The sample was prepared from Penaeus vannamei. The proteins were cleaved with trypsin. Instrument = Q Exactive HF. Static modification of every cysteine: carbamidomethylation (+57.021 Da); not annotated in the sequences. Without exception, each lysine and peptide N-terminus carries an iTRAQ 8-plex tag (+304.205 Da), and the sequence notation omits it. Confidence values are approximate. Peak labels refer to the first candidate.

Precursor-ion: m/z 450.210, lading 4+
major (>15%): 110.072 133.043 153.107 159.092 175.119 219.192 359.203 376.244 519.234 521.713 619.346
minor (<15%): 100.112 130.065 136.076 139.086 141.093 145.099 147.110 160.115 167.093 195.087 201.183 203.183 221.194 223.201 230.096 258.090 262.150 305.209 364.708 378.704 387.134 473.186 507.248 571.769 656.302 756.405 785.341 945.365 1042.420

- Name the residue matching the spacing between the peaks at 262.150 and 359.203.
  Taking the difference yields 97.053, in agreement with proline (P), residue mass 97.053.

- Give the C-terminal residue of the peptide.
  R, arginine.

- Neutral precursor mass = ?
  1796.811 Da. Working: subtract the proton mass 1.00728 from the m/z, then multiply by 4.

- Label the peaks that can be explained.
  110.072 (H immonium); 359.203 (y3); 376.244 (b1); 619.346 (b3); 159.092 (W immonium); 519.234 (y4); 175.119 (y1); 521.713 (y8 2+); 133.043 (C(cam) immonium); 167.093 (int GH-CO); 1042.420 (y8); 258.090 (int PC); 387.134 (int PCE); 756.405 (b4); 195.087 (int GH); 656.302 (y5); 473.186 (y7 2+); 785.341 (y6); 945.365 (y7); 378.704 (b4 2+); 571.769 (b7 2+); 507.248 (b6 2+); 230.096 (int PC-CO); 262.150 (y2)

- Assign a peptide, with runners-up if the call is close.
  AWGHPCEHCPSR (99%)